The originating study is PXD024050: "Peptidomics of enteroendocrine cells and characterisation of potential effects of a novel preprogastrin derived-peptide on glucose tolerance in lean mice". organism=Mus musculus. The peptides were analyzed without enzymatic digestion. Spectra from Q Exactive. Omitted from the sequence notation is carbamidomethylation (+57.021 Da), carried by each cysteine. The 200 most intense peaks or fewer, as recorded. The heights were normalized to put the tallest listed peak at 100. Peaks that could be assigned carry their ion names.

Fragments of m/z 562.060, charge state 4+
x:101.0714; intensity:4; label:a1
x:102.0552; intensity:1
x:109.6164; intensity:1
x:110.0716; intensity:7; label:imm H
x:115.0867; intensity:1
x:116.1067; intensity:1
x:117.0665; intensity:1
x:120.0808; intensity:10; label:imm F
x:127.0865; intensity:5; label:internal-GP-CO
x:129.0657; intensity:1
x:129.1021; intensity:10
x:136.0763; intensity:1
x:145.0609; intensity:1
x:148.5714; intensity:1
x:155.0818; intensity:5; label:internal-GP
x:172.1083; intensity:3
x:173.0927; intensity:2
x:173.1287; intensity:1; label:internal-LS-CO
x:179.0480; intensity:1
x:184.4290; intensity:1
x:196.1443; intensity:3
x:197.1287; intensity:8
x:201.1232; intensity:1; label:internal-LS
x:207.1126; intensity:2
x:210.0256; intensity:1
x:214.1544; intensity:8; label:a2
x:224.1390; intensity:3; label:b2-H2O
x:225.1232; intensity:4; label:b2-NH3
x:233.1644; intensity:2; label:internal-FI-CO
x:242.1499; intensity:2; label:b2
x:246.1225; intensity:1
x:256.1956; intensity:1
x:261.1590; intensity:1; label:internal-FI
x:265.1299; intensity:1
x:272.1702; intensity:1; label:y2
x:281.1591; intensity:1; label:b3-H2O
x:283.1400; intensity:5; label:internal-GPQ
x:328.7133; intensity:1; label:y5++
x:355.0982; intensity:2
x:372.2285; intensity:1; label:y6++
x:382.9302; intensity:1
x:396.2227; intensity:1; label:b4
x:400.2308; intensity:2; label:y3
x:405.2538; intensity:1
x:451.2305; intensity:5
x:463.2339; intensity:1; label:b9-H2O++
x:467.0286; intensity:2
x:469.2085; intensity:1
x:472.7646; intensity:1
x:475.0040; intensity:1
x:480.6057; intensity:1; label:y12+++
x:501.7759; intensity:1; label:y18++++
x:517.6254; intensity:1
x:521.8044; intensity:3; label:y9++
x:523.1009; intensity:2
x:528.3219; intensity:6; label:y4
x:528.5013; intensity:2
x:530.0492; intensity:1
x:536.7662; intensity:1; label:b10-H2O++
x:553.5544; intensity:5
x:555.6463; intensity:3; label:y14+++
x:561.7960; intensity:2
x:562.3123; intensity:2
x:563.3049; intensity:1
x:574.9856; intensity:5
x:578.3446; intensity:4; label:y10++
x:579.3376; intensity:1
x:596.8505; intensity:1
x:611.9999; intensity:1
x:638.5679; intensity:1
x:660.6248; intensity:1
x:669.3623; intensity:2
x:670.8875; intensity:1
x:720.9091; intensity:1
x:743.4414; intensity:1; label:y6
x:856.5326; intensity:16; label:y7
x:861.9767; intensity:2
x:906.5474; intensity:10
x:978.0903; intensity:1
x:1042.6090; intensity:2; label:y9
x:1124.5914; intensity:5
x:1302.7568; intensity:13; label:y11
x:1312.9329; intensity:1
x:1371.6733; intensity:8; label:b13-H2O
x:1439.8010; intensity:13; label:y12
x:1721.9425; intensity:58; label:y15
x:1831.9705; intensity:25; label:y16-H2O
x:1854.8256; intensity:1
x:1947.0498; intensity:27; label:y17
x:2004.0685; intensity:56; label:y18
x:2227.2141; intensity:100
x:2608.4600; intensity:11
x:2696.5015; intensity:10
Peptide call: QLGPQGPQHFIADLSKKQRP
Confidence: secure
Other contenders: none
Theoretical neutral mass: 2244.2127 Da
Bond coverage: 15 of 19
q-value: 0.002
Source protein: Gastrin (Gast, P48757)
Residues: 59-78
Organism: Mus musculus
Precursor neutral mass: 2244.211 Da